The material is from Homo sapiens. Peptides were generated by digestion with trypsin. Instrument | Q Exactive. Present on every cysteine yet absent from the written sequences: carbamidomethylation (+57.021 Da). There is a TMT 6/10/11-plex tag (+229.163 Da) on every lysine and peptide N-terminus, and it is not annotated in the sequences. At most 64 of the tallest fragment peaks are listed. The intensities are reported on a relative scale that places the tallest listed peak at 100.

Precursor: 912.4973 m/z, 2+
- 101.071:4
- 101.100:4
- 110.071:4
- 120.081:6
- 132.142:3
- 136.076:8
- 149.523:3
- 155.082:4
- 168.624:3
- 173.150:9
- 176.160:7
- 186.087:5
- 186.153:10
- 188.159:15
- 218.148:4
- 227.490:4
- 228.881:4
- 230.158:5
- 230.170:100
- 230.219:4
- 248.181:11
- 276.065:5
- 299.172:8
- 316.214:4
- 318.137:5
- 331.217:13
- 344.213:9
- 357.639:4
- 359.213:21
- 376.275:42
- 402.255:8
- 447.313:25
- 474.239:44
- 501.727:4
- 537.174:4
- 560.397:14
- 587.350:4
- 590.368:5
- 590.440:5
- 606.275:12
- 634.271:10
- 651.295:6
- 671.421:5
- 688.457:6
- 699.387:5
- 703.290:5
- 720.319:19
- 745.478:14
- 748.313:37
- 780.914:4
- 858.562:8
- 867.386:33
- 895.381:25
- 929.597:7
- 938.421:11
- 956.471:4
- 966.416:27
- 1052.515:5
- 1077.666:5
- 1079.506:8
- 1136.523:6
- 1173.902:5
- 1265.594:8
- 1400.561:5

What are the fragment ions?
376.275 y1+ +K, 447.313 y2+ +A, 560.397 y3+ +L, 688.457 y4+ +Q, 745.478 y5+ +G, 858.562 y6+ +L, 929.597 y7+ +A, 359.213 b1+ +E, 474.239 b2+ +D, 634.271 b3+ +C, 748.313 b4+ +N, 895.381 b5+ +F, 966.416 b6+ +A, 1079.506 b7+ +L, 1136.523 b8+ +G, 587.350 y9-NH3++, 331.217 a1+, 606.275 a3+, 720.319 a4+, 867.386 a5+, 938.421 a6+, 186.087 internal-GQ, 276.065 internal-DC, 299.172 internal-LGQ, 537.174 internal-DCNF, 101.071 Imm-Q, 120.081 Imm-F, 230.170 tag ion

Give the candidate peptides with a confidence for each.
EDCNFALGQLAK
How sure: 0.90
Lower-ranked matches: none close

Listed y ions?
y1, y2, y3, y4, y5, y6 and y7.

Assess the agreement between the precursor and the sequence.
Using the theoretical m/z of 912.4899, one obtains an error of +8.1 ppm.

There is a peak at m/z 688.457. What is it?
The ion observed at m/z 688.457 is y4+. It represents the last 4 residues (QLAK), charge 1+.

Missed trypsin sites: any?
None were missed.